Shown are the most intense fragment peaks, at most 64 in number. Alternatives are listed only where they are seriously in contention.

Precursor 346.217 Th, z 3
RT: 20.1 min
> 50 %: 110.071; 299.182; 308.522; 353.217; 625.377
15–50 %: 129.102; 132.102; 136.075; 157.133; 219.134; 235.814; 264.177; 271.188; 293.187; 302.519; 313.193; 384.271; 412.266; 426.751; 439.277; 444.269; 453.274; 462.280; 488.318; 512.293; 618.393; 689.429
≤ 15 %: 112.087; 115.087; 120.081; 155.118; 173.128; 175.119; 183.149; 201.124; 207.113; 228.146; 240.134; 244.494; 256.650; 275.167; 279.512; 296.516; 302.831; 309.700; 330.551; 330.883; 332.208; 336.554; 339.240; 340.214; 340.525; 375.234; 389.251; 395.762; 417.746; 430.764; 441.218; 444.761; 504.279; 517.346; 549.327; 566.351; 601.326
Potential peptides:
1. RAAIHRISL: 0.99
Mods: none
Bonds covered: 7 of 8
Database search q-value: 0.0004
Protein's organism: Homo sapiens
Measured neutral mass: 1035.629 Da
Order taken from the database: R1-A2
Marked peaks: 110.071 -> immonium H, 112.087 -> immonium R-17, 132.102 -> y1, 201.124 -> y2-18, 219.134 -> y2, 228.146 -> b2, 271.188 -> a3, 275.167 -> b5^2+, 299.182 -> b3, 313.193 -> y5^2+, 340.214 -> precursor-18^3+, 353.217 -> b6^2+, 384.271 -> a4, 412.266 -> b4, 444.269 -> b8-18^2+, 444.761 -> b8-17^2+, 453.274 -> b8^2+, 488.318 -> y4, 549.327 -> b5, 625.377 -> y5

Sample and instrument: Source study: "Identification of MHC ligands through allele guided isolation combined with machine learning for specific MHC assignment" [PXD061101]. The material is from Homo sapiens. The sample: strain: LP-1; material: cell line MHC class I immunopeptides; extract: 20% acetonitrile C18 elution. Which protease was used? None; the peptides were measured undigested. The spectra come from Q Exactive, and fragmentation was by HCD.